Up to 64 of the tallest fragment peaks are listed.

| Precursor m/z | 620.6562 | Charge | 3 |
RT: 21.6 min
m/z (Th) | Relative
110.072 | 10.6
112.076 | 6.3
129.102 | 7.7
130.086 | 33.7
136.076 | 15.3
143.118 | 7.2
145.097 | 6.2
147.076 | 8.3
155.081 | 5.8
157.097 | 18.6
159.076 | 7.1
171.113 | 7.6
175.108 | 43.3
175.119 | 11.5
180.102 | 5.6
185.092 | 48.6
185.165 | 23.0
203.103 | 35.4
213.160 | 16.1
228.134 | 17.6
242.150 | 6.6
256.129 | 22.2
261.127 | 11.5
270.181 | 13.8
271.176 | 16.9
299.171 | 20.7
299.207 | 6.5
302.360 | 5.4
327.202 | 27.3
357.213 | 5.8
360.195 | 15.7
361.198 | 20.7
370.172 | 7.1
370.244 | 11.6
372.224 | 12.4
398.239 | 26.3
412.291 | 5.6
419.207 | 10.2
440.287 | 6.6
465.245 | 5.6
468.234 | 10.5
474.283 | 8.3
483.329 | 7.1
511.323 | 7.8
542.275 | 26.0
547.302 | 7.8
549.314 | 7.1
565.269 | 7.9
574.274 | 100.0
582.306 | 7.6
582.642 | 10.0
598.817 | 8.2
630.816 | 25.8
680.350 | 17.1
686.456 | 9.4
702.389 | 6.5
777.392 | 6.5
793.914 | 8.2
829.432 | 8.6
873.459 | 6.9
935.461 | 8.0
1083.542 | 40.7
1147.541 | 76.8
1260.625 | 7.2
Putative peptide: TTAGGIVIPDSATEKPM[Oxidation]R
Match confidence: 99%
Close rivals: none close
Modifications: oxidation on M17; Monoisotopic mass: 1858.9459 Da; Precursor mass error: +0.5 ppm; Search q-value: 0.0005; Source protein: Co-chaperonin GroES (groES, P26879); Taxon: Legionella pneumophila; Neutral mass: 1858.947 Da
Ion assignments:
ion	m/z
y10 2+	574.27
y10	1147.54
b2-H2O	185.09
a2	175.11
y10-CH4SO	1083.54
b2	203.10
internal GGIV	327.20
y10-CH4SO 2+	542.28
y11 2+	630.82
internal IV-CO	185.17
b3-H2O	256.13
internal AGGI	299.17
internal GGI	228.13
y12 2+	680.35
internal IV	213.16
internal GIV	270.18
y1	175.12
y8 2+	468.23
y3	419.21
y16 2+	829.43
y11-CH4SO 2+	598.82
y15 2+	793.91
y8	935.46
y10-H2O 2+	565.27
y4	547.30
internal GI	171.11
internal GI-CO	143.12
y11	1260.63
b5-H2O	370.17
internal SA	159.08
y6	777.39

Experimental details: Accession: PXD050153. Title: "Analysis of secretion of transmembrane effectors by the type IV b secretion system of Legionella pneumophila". Taxon: Legionella pneumophila. The digest was prepared with trypsin. How were the spectra acquired? On Q Exactive, using HCD.